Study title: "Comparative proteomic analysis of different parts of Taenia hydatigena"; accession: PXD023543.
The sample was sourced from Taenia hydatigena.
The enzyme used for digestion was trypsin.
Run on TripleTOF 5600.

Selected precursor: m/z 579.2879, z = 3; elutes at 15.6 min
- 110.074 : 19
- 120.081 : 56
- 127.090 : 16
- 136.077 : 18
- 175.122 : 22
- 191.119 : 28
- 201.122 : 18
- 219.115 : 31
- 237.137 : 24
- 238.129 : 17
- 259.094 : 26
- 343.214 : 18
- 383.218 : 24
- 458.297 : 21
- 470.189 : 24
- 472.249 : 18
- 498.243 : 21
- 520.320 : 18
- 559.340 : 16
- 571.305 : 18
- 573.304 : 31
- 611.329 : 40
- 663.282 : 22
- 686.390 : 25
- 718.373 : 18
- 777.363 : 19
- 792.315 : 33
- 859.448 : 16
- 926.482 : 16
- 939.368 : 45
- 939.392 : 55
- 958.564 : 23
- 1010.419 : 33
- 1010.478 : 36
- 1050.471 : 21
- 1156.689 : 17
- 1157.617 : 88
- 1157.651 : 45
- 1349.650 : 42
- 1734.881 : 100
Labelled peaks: 175.122 is y(1), 343.214 is y(3), 472.249 is y(4), 573.304 is y(5), 686.390 is y(6), 237.137 is b(2), 777.363 is b(7), 1050.471 is b(9), 110.074 is imm(H)
Candidates: {"VHPEDQAC(cam)LLTEAPR": "highly likely"}
Modified residues: carbamidomethylation on C8 | Calculated monoisotopic mass: 1734.8359 Da | Matched intensity: 17% | Backbone bonds with an ion: 7 of 14 | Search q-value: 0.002
Likely co-fragmented peptide: HVIGIEC(cam)SNIIDHAR [z=3] - 383.218 is y(3), 498.243 is y(4), 611.329 is y(5), 1010.478 is b(9)